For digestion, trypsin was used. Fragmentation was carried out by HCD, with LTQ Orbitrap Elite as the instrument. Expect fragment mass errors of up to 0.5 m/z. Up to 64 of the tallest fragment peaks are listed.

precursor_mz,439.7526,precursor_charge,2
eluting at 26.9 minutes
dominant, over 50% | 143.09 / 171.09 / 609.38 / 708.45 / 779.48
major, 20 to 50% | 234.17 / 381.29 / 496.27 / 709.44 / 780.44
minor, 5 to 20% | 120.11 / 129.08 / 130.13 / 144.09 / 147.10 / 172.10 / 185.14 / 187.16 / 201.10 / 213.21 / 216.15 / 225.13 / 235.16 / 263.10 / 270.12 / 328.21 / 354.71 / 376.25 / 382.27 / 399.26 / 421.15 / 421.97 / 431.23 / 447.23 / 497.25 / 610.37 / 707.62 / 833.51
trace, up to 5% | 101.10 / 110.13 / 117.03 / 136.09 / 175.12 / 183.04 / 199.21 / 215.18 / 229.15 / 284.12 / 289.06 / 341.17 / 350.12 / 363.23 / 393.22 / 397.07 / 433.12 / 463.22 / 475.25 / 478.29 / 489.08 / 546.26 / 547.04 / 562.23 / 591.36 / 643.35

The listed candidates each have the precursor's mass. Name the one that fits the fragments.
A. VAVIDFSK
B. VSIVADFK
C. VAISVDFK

Final answer: A, VAVIDFSK. Looking at matched b and y ions, we get 10 for A, 4 for B and 6 for C.

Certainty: 99%
Annotation: imm(F) = 120.11, y1-H2O = 129.08, a2 = 143.09, y1 = 147.10, b2 = 171.09, y2-H2O = 216.15, y2 = 234.17, b3 = 270.12, y6^2 = 354.71, y3-H2O = 363.23, y3 = 381.29, y3+i = 382.27, y4-H2O = 478.29, y4 = 496.27, y4+i = 497.25, y5-H2O = 591.36, y5 = 609.38, y5+i = 610.37, y6 = 708.45, y6+i = 709.44, y7 = 779.48, y7+i = 780.44